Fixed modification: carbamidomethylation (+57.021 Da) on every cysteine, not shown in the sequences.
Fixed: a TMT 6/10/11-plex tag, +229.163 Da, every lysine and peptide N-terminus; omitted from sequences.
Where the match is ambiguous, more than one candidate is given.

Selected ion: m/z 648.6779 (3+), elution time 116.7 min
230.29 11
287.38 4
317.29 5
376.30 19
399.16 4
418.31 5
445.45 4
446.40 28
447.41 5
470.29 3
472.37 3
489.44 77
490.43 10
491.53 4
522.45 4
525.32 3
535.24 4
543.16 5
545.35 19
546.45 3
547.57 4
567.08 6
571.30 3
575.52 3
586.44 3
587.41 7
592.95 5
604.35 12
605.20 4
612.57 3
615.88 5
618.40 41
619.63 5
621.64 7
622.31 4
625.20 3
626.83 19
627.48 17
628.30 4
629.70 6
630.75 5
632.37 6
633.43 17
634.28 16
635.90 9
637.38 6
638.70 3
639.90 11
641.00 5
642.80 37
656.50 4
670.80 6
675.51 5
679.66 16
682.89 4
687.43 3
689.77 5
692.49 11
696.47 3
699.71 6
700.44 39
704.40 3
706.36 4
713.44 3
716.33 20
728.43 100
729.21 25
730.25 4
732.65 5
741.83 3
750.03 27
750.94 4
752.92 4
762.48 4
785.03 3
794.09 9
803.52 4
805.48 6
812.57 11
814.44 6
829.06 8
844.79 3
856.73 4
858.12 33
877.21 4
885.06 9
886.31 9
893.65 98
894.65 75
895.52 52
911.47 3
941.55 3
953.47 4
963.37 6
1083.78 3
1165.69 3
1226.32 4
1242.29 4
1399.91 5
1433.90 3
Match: no confident match
Neutral mass: 1943.012 Da

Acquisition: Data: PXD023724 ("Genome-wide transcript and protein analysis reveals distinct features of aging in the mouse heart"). The sample comes from Mus musculus. Sample details: strain: Diversity Outbred; material: heart; mixed in run: 10 mice of ages 6, 12 and 18 months, both sexes. The protease used was trypsin. Peptides were fragmented with CID and the spectra were recorded on Orbitrap Fusion. Fragment tolerance: 0.5 m/z.